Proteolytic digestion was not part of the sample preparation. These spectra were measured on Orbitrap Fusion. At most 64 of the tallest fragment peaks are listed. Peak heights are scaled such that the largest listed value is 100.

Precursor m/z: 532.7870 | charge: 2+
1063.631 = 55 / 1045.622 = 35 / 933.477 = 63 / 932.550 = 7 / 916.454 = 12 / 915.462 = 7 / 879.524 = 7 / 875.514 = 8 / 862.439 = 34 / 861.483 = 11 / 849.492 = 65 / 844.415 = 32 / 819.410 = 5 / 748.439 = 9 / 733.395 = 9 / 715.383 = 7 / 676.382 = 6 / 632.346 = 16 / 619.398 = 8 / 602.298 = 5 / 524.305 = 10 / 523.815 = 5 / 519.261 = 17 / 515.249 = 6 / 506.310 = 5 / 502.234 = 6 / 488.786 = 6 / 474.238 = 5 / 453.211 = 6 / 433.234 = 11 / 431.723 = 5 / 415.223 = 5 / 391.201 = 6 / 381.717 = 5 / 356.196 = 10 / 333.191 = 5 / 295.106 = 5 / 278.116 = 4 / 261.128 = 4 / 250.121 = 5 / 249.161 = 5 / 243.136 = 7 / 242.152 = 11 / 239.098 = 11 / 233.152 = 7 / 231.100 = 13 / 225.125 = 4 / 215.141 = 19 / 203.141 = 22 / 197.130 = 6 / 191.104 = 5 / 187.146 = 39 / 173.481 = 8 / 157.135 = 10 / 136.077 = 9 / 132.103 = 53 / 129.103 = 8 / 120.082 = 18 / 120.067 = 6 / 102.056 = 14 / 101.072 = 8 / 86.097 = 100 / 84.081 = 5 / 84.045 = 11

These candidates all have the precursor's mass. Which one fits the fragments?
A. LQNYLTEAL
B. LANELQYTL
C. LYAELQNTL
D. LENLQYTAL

Answer: A, LQNYLTEAL.

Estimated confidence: 99%
Fragment ions:
ion	m/z
y1	132.103
y2	203.141
y4	433.234
b2	242.152
b3	356.196
b4	519.261
b5	632.346
b6	733.395
b7	862.439
b8	933.477
y4-H2O	415.223
b2-NH3	225.125
b4-NH3	502.234
b6-H2O	715.383
b8-H2O	915.462
b8-NH3	916.454
int. LT-CO	187.146
int. LT-H2O	197.130
int. LT	215.141
int. TE	231.100
int. NY-CO	250.121
int. NY	278.116
int. NYL	391.201
E-H2O immonium	84.045
L/I immonium	86.097
Q immonium	101.072
E immonium	102.056
Y immonium	136.077